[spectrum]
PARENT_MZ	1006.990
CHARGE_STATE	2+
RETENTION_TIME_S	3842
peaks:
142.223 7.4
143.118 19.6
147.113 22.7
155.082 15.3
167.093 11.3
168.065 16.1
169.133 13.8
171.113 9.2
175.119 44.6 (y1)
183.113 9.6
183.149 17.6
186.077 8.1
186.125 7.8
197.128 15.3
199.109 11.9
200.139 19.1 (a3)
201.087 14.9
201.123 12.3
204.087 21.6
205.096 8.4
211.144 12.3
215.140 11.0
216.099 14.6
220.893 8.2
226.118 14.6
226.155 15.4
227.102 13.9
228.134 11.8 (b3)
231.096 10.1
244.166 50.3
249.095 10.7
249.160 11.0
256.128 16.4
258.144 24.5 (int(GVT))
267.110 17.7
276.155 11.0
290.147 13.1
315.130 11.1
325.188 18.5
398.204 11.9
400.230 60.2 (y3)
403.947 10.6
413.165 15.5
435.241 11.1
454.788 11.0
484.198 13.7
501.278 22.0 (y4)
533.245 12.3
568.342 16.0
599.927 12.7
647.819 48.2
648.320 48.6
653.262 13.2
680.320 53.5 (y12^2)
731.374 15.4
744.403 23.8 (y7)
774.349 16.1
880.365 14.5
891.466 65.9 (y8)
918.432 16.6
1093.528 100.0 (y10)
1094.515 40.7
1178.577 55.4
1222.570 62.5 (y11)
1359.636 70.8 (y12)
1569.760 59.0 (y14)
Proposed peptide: GGLN[Deamidated]TPLHESDFSGVTPQR (probable, 90%) or GGLNTPLHESDFSGVTPQR with an M+1 precursor (outside chance, 10%)
Either deamidation, or the instrument picked a heavier isotope.
Modifications: deamidation on N4; Calculated mass: 2011.9599 Da; Intensity explained: 41%; Source protein: Cell division cycle 5-like protein (CDC5L, Q99459); Protein's organism: Homo sapiens; Neutral mass: 2011.965 Da; Residues whose order the peaks leave open: G1-L3, N4-T5, P6-L7, S10-D11, S13-V15, P17-Q18

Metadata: Source species: Homo sapiens. Cryosections lysed in urea/ammonium bicarbonate, reduced, alkylated, trypsin digested; SCX microspin fractionation with KCl step elution (0–500 mM), C18 desalting; nano-LC C18 50 cm 3 h gradient, Q Exactive top10 DDA HCD. Conditions of this sample: material: lymph node metastasis tissue; clinical group: metastatic melanoma; extract: tryptic peptides, SCX fractionated; method: nano-LC C18, Q Exactive top10 DDA; fraction: SCX fraction 100 mM KCl. Cleaved with trypsin. Precursors were fragmented using HCD.